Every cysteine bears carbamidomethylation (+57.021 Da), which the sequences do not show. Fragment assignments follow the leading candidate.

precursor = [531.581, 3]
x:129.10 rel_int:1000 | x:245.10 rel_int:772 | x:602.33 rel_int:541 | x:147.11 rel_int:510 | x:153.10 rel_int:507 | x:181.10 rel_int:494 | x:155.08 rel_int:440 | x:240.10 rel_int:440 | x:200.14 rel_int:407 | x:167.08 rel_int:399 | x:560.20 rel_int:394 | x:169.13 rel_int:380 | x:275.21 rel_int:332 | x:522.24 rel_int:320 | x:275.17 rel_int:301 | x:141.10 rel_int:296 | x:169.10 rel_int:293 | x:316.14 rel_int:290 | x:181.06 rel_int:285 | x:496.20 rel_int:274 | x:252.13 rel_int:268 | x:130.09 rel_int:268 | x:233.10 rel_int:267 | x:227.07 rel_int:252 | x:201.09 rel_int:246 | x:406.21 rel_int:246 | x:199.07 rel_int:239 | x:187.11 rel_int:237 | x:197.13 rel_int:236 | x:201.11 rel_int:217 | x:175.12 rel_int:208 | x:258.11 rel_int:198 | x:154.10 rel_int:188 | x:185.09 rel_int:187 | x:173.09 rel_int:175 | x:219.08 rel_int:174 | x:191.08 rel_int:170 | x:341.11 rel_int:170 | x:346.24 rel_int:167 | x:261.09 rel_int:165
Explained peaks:
129.10,y1-H2O
147.11,y1
275.21,y2
141.10,a2
169.10,b2
130.09,y1-NH3
346.24,y3
Ranking:
1) APMAEDVEM[Oxidation]EQAKK, probability 65%
2) APM[Oxidation]AEDVEMEQAKK, probability 25%
From protein: SHSP domain-containing protein (MGAL_10B077590, A0A8B6E2A5); Precursor neutral mass: 1591.721 Da

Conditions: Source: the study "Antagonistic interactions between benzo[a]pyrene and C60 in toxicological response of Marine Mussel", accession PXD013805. The origin of the sample is Mytilus galloprovincialis. Sample conditions: material: digestive gland. Proteolysis was carried out with trypsin. The mass spectrometer was LTQ Orbitrap Velos.